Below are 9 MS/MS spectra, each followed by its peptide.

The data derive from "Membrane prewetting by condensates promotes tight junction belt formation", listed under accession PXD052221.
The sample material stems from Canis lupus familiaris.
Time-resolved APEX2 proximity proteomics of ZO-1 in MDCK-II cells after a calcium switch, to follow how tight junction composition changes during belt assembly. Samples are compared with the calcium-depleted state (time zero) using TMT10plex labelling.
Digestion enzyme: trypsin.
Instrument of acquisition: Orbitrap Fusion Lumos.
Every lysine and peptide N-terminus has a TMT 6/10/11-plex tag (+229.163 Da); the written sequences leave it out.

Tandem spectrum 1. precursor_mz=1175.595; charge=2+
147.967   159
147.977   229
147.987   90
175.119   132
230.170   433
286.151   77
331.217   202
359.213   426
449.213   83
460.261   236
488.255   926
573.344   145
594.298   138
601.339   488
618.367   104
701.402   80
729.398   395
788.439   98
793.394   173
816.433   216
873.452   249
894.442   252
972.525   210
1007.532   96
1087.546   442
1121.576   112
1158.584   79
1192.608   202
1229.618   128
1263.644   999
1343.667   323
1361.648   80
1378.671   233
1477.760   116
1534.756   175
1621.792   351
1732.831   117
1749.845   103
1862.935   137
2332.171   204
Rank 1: EELQSGVDAANITAQQYQR
Match confidence: 99%
Calculated monoisotopic mass: 2349.1764 Da; Explained intensity: 90%; Neutral mass: 2349.175 Da; Order taken from the database: A14-Q15, Q16-Q18
Labelled peaks: 175.119 = y1, 230.170 = tag ion, 286.151 = y2-NH3, 331.217 = a1, 359.213 = b1, 449.213 = y3-NH3, 460.261 = a2, 488.255 = b2, 573.344 = a3, 594.298 = y4, 601.339 = b3, 701.402 = a4, 729.398 = b4, 788.439 = a5, 793.394 = y6, 816.433 = b5, 873.452 = b6, 894.442 = y7, 972.525 = b7, 1007.532 = y8, 1087.546 = b8, 1121.576 = y9, 1158.584 = b9, 1192.608 = y10, 1229.618 = b10, 1263.644 = y11, 1343.667 = b11, 1361.648 = y12-NH3, 1378.671 = y12, 1534.756 = y14, 1621.792 = y15, 1732.831 = y16-NH3, 1749.845 = y16, 1862.935 = y17

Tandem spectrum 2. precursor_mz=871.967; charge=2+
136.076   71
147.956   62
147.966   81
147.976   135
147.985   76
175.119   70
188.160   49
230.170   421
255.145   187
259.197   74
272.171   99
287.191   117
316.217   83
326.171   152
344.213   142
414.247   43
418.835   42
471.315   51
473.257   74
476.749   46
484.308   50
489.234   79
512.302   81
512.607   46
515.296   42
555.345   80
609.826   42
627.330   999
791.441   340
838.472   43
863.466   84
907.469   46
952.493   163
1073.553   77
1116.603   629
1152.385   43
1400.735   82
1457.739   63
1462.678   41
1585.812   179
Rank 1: GGPADPIDYLTAAPR
Match confidence: 99%
Calculated monoisotopic mass: 1741.9202 Da; Explained intensity: 74%; Neutral mass: 1741.919 Da; Order taken from the database: P3-A4, P6-D8, Y9-L10
Labelled peaks: 136.076 = Imm-Y, 175.119 = y1, 230.170 = tag ion, 255.145 = y2-NH3, 259.197 = a1, 272.171 = y2, 287.191 = b1, 316.217 = a2, 326.171 = internal DPI, 344.213 = b2, 414.247 = y4, 484.308 = a4, 489.234 = internal PIDY, 512.302 = b4, 515.296 = y5, 627.330 = b5, 791.441 = y7, 952.493 = b8, 1116.603 = y10, 1400.735 = b12

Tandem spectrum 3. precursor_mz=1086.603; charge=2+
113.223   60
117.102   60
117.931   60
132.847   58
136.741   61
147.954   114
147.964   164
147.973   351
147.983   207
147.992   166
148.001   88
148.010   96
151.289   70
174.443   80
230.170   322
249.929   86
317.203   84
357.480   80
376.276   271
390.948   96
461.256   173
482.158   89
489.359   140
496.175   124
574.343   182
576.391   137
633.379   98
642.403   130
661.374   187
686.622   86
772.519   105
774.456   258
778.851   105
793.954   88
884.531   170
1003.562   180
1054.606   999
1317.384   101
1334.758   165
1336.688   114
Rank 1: SGSLSLTQFADM(+15.99)ISLK
Match confidence: 99%
Calculated monoisotopic mass: 2171.1914 Da; Explained intensity: 53%; Neutral mass: 2171.191 Da; Order taken from the database: G2-S3, T7-Q8, F9-D11, M12-I13
Labelled peaks: 230.170 = tag ion, 317.203 = b1, 376.276 = y1, 461.256 = b3, 489.359 = y2, 574.343 = b4, 576.391 = y3, 633.379 = a5, 661.374 = b5, 774.456 = b6, 1003.562 = b8, 1054.606 = p-CH4SO++, 1334.758 = y10-CH4SO, 1336.688 = b11

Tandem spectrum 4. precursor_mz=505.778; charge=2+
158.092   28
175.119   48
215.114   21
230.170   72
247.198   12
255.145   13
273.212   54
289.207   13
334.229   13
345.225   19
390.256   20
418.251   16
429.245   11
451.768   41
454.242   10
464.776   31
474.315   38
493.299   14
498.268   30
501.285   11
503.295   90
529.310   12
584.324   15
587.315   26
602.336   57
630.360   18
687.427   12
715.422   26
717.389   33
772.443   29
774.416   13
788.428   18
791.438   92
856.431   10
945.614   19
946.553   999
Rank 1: STM(+15.99)TLGR
Match confidence: 90%
Calculated monoisotopic mass: 1009.5429 Da; Explained intensity: 20%; Neutral mass: 1009.541 Da; Order taken from the database: S1-T2, M3-T4, L5-G6
Labelled peaks: 158.092 = y1-NH3, 175.119 = y1, 215.114 = y2-NH3, 230.170 = tag ion, 289.207 = a1, 345.225 = y3, 390.256 = a2, 418.251 = b2, 429.245 = y4-NH3, 501.285 = b3-CH4SO, 529.310 = y5-CH4SO, 602.336 = b4-CH4SO, 630.360 = y6-CH4SO, 715.422 = b5-CH4SO, 772.443 = b6-CH4SO

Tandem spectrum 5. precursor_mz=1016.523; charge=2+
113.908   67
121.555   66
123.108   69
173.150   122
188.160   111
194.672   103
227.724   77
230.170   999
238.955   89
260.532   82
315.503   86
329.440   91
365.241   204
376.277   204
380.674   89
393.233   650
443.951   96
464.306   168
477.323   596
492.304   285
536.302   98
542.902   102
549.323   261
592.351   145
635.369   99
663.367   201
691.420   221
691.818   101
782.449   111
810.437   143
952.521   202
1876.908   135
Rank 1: YVGNFGNSSGEVDTK
Match confidence: 99%
Calculated monoisotopic mass: 2031.0315 Da; Explained intensity: 69%; Neutral mass: 2031.031 Da; Order taken from the database: G6-E11
Labelled peaks: 230.170 = tag ion, 365.241 = a1, 376.277 = y1, 393.233 = b1, 464.306 = a2, 477.323 = y2, 492.304 = b2, 549.323 = b3, 592.351 = y3, 635.369 = a4, 663.367 = b4, 691.420 = y4, 810.437 = b5

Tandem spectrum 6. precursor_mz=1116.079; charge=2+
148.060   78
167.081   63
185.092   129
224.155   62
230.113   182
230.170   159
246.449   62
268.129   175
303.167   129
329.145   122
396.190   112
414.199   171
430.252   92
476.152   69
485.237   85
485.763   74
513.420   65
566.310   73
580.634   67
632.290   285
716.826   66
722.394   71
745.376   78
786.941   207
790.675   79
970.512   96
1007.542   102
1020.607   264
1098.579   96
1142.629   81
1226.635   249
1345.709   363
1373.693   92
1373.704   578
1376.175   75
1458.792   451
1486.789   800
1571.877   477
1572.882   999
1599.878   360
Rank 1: AEGTRPEGAQFLIPSTQAE
Match confidence: 90%
Calculated monoisotopic mass: 2230.1433 Da; Explained intensity: 58%; Neutral mass: 2230.143 Da; Order taken from the database: A1-E2, G3-E7, G8-A9, P14-A18
Labelled peaks: 148.060 = y1, 230.170 = tag ion, 329.145 = y3-H2O, 414.199 = internal PSTQ, 430.252 = b2, 485.237 = internal PSTQA, 632.290 = y6, 745.376 = y7, 970.512 = b7, 1098.579 = b9, 1226.635 = b10, 1345.709 = a11, 1373.704 = b11, 1458.792 = a12, 1486.789 = b12, 1571.877 = a13, 1599.878 = b13

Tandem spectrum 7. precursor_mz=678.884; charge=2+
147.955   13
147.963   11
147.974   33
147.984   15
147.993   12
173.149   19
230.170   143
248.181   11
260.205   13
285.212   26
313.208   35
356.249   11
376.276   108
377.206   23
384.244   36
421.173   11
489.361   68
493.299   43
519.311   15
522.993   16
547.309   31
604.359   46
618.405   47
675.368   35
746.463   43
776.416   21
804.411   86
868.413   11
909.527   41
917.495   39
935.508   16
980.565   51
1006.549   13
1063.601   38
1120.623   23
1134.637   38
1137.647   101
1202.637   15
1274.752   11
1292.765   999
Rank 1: M(+15.99)AYQEIK
Match confidence: 99%
Calculated monoisotopic mass: 1355.7525 Da; Explained intensity: 32%; Neutral mass: 1355.753 Da; Order taken from the database: none
Labelled peaks: 230.170 = tag ion, 376.276 = y1, 377.206 = b1, 384.244 = b2-CH4SO, 489.361 = y2, 547.309 = b3-CH4SO, 618.405 = y3, 675.368 = b4-CH4SO, 746.463 = y4, 804.411 = b5-CH4SO, 868.413 = b5, 909.527 = y5, 917.495 = b6-CH4SO, 980.565 = y6

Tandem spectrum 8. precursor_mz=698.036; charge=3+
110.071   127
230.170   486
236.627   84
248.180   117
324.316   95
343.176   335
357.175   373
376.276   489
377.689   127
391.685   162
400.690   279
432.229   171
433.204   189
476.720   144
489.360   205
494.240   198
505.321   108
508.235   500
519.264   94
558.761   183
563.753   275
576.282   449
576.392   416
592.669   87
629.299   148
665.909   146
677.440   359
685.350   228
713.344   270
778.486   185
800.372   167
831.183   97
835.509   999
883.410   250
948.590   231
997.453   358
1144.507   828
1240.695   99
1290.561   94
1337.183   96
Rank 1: SDSGHSTNEIGTTSLK
Match confidence: 99%
Calculated monoisotopic mass: 2091.0850 Da; Explained intensity: 79%; Neutral mass: 2091.086 Da; Order taken from the database: S1-D2, T7-N8
Labelled peaks: 110.071 = Imm-H, 230.170 = tag ion, 357.175 = b5++, 376.276 = y1, 391.685 = b6-H2O++, 400.690 = b6++, 432.229 = b2, 489.360 = y2, 508.235 = b8++, 519.264 = b3, 563.753 = b9-H2O++, 576.282 = b4, 576.392 = y3, 629.299 = b10++, 677.440 = y4, 685.350 = a5, 713.344 = b5, 778.486 = y5, 800.372 = b6, 835.509 = y6, 883.410 = b7-H2O, 948.590 = y7, 997.453 = b8-H2O, 1144.507 = b9

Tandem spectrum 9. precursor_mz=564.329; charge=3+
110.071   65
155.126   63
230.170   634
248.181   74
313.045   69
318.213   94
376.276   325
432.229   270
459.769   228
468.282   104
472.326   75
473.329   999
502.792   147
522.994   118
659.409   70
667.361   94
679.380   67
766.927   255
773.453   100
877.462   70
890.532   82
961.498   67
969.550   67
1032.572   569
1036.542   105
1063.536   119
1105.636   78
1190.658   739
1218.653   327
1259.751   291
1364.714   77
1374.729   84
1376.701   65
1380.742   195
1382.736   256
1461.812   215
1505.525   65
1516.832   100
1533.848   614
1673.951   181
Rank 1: SDKENWPK
Match confidence: 99%
Calculated monoisotopic mass: 1689.9659 Da; Explained intensity: 56%; Neutral mass: 1689.965 Da; Order taken from the database: S1-D2, K3-E4
Labelled peaks: 230.170 = tag ion, 376.276 = y1, 432.229 = b2, 459.769 = b4++, 473.329 = y2, 659.409 = y3, 679.380 = y7-NH3++, 773.453 = y4, 1032.572 = b5, 1190.658 = a6, 1218.653 = b6, 1259.751 = y6